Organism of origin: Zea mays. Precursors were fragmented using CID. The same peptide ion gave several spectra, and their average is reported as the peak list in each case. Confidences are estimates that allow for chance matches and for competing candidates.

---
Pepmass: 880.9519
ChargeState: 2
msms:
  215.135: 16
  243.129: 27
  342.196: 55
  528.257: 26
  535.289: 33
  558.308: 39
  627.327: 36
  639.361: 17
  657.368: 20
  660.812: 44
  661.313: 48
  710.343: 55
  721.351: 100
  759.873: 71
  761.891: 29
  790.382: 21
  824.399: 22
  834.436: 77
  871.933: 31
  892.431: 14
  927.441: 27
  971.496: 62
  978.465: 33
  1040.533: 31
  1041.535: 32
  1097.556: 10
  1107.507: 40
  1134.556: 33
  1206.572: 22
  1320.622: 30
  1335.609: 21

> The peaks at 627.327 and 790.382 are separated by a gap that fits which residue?
The difference is 163.055, which corresponds to tyrosine (Y), residue mass 163.063.

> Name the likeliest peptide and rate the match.
LEVVGEYHLGEFVNR 99%

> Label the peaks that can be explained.
535.289 y4 | 721.351 y6 | 834.436 y7 | 971.496 y8 | 1134.556 y9 | 1320.622 y11 | 660.812 y11²⁺ | 710.343 y12²⁺ | 759.873 y13²⁺ | 824.399 y14²⁺ | 243.129 b2 | 342.196 b3 | 627.327 b6 | 790.382 b7 | 927.441 b8 | 1040.533 b9 | 1097.556 b10 | 215.135 a2 | 871.933 precursor-H2O²⁺ | 661.313 y11²⁺ 13C | 1041.535 b9 13C

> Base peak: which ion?
You are looking at y6 at m/z 721.351, which corresponds to the last 6 residues (GEFVNR), charge 1+.

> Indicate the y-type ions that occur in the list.
y4, y6, y7, y8, y9, y11, y12, y13 and y14.

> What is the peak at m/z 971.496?
The ion y8 accounts for m/z 971.496: the last 8 residues (HLGEFVNR), charge 1+.